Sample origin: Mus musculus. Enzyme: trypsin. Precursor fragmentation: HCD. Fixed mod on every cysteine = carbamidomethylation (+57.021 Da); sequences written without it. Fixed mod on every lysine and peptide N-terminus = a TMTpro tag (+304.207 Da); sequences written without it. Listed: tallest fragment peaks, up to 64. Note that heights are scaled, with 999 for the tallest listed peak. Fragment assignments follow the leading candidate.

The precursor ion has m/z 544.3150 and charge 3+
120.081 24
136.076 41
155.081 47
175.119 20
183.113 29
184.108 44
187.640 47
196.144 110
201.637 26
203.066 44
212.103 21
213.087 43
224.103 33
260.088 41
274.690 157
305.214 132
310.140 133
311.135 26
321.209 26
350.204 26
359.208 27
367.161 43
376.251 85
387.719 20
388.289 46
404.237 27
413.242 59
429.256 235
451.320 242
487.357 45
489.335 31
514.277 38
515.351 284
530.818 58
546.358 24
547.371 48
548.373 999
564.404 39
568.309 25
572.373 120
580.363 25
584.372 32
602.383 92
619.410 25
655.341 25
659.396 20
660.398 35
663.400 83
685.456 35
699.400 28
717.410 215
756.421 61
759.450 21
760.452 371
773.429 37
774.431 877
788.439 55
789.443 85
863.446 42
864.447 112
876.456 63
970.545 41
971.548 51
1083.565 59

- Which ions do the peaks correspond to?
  [(451.320, "y1+"), (548.373, "y2+"), (274.690, "y2++"), (663.400, "y3+"), (760.452, "y4+"), (429.256, "y5++"), (515.351, "b2+"), (602.383, "b3+"), (717.410, "b4+"), (774.431, "b5+"), (1083.565, "b8+"), (584.372, "b3-H2O+"), (699.400, "b4-H2O+"), (756.421, "b5-H2O+"), (487.357, "a2+"), (155.081, "internal-GP"), (203.066, "internal-SD"), (213.087, "internal-PD"), (260.088, "internal-SDG"), (310.140, "internal-PPD"), (367.161, "internal-DGPP"), (305.214, "tag ion")]

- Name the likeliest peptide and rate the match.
  PLSDGPPDPK
Estimated confidence: 0.99

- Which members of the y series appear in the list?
  y1, y2, y3, y4 and y5.

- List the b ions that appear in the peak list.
  b2, b3, b4, b5 and b8.

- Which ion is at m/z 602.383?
  The signal at m/z 602.383 corresponds to b3+, namely the first 3 residues (PLS), charge 1+.